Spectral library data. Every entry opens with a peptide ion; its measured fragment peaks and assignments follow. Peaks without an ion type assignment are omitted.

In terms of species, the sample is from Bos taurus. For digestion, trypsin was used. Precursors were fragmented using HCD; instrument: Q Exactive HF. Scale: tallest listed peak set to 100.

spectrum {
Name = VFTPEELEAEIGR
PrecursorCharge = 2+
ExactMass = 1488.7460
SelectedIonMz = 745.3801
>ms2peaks
175.1184(44.5) = y1+
219.1486(87.8) = a2+
247.1450(100.0) = b2+
571.7956(33.9) = y10++
674.3419(29.5) = y6+
787.4267(48.2) = y7+
916.4717(48.5) = y8+
1142.5553(88.0) = y10+
1243.5989(29.3) = y11+
}
Estimated confidence: 0.99

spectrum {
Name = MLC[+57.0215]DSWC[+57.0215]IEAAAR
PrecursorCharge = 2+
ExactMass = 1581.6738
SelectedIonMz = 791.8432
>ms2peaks
158.0923(10.1) = y1-NH3+
175.1188(100.0) = y1+
217.1369(37.4) = a2+
246.1538(7.9) = y2+
388.2284(13.9) = y4+
405.1625(8.5) = b3+
517.2722(13.5) = y5+
630.3572(10.6) = y6+
773.3620(15.9) = y7-NH3+
976.4703(11.6) = y8+
1063.4989(19.5) = y9+
1178.5305(13.2) = y10+
1338.5706(15.4) = y11+
}
Estimated confidence: 0.99

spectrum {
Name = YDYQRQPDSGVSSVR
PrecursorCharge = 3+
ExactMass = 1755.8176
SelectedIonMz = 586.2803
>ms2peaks
158.0915(9.8) = y1-NH3+
175.1189(79.3) = y1+
213.0852(13.6) = int PD
244.1296(7.5) = int SGV
251.1024(63.3) = a2+
279.0973(61.3) = b2+
292.1266(6.8) = int YQ
361.2199(8.8) = y3+
442.1589(7.1) = b3+
448.2515(84.6) = y4+
452.2276(9.3) = y9++
497.2470(9.1) = int RQPD
530.2889(28.3) = y5-NH3+
547.3242(19.5) = y5+
594.3099(29.4) = y11++
604.3320(46.9) = y6+
649.3226(7.1) = y12-H2O++
649.8204(12.2) = y12-NH3++
658.3438(31.7) = y12++
691.3763(89.0) = y7+
726.3142(13.3) = b5+
730.8580(7.9) = y13-H2O++
731.3538(12.8) = y13-NH3++
739.8707(100.0) = y13++
788.3701(27.8) = y14-H2O++
789.3628(14.8) = y8-NH3+
797.3845(63.6) = y14++
806.3948(20.0) = y8+
854.3818(26.5) = b6+
903.4450(41.2) = y9+
}
Estimated confidence: 0.99